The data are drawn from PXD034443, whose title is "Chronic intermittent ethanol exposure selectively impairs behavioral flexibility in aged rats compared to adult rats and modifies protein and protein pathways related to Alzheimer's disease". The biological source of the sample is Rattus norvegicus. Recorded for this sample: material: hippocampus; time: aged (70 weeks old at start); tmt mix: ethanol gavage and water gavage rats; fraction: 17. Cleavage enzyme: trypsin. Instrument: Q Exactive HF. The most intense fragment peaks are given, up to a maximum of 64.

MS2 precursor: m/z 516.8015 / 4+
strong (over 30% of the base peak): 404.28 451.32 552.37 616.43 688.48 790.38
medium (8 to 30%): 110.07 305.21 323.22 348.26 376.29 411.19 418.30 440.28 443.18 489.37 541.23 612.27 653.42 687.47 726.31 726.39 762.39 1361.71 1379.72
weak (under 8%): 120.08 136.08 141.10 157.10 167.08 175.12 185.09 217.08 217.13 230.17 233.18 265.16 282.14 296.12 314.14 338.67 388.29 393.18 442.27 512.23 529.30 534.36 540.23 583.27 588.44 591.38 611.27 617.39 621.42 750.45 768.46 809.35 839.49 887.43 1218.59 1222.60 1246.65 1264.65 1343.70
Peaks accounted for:
| m/z | ion |
|---|---|
| 451.32 | y1+ +K(+304.21) |
| 552.37 | y2+ +T |
| 653.42 | y3+ +T |
| 404.28 | b1+ +(+304.21)-V |
| 616.43 | b3+ +LV |
| 687.47 | b4+ +A |
| 534.36 | y2-H2O+ |
| 376.29 | a1+ |
| 489.37 | a2+ |
| 588.44 | a3+ |
| 157.10 | int(PS-CO) |
| 167.08 | int(PS-H2O) |
| 185.09 | int(PS) |
| 217.08 | int(SE) |
| 296.12 | int(PSE-H2O) |
| 314.14 | int(PSE) |
| 411.19 | int(PPSE) |
| 443.18 | int(PSEE) |
| 540.23 | int(PPSEE) |
| 611.27 | int(PPSEEA) |
| 305.21 | cleaved tag |
Top candidate: (+304.21)-VLVAPPSEEANTTK(+304.21) 90%
PTMs: a TMTpro tag on the N-terminus and a TMTpro tag on K14 | Error: +0.4 ppm | Explained intensity: 56% | Cleavages seen: 6 of 13 | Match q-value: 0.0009 | Measured neutral mass: 2063.177 Da | Stretches of unproven order: L2-V3, P5-N11